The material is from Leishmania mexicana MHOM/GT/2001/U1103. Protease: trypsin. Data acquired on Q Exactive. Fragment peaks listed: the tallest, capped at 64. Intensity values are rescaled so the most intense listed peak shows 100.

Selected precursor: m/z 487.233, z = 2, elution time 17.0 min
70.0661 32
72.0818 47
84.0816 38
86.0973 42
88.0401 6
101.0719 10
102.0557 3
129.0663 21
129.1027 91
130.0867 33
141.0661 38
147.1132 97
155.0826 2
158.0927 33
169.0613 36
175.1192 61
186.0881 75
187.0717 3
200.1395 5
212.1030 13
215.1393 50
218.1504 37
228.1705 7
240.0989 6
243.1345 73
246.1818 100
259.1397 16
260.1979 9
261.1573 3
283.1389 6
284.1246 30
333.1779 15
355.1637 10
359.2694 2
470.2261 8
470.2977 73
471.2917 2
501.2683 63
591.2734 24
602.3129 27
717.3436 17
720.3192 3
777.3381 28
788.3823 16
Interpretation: ANADTPADAK
Match confidence: secure, 99%
Theoretical neutral mass: 972.4512 Da
Intensity explained: 51%
Bond coverage: 7 of 9
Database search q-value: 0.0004
Fragment assignments: Imm-P 70.0661, Imm-K-17 84.0816, Imm-D 88.0401, y1-18 129.1027, y1-17 130.0867, y1 147.1132, a2 158.0927, b2-17 169.0613, b2 186.0881, y2-18 200.1395, y2 218.1504, b3-17 240.0989, internal PAD 284.1246, y3 333.1779, internal PADA 355.1637, y5 501.2683, y6 602.3129, y7 717.3436, y8 788.3823